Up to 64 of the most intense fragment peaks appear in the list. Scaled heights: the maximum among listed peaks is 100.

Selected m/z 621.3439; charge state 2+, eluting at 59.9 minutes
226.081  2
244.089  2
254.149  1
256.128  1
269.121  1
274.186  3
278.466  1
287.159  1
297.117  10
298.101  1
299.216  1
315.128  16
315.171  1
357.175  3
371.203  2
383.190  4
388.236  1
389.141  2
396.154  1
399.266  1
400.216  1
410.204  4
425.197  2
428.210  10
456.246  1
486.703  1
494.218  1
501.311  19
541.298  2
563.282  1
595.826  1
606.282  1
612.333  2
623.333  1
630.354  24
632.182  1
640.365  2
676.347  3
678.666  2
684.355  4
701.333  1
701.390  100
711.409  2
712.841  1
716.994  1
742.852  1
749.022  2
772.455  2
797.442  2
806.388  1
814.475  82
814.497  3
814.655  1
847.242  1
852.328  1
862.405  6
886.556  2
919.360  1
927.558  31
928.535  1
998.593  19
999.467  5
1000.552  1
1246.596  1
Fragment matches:
y2 274.186
y4 501.311
y5 630.354
y6 701.390
y7 814.475
y8 927.558
y9 998.593
b2 244.089
b3 315.128
b4 428.210
b5 541.298
b6 612.333
y3-NH3 371.203
y7-NH3 797.442
b2-H2O 226.081
b3-H2O 297.117
b3-NH3 298.101
b4-H2O 410.204
a4 400.216
internal EIN 357.175
internal EINV 456.246
Plausible peptides:
1. ENALIAEINVR | almost certain
Theoretical neutral mass: 1240.6776 Da
Precursor mass error: -3.5 ppm
Bonds covered: 7 of 10
Stretches of unproven order: E1-N2, I8-N9, V10-R11

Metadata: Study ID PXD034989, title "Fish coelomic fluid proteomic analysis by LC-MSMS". The study characterises the proteome of rainbow trout coelomic fluid and looks for proteins that explain why salmonid eggs stay viable after ovulation. Coelomic fluid from three salmonid species was compared with ovarian fluid from non-salmonid fishes. Rainbow trout coelomic fluid was also fractionated by gel filtration and anion exchange, and the fractions that preserved egg viability were analysed. The peptides result from digestion with trypsin. The mass spectrometer used for acquisition was timsTOF Pro.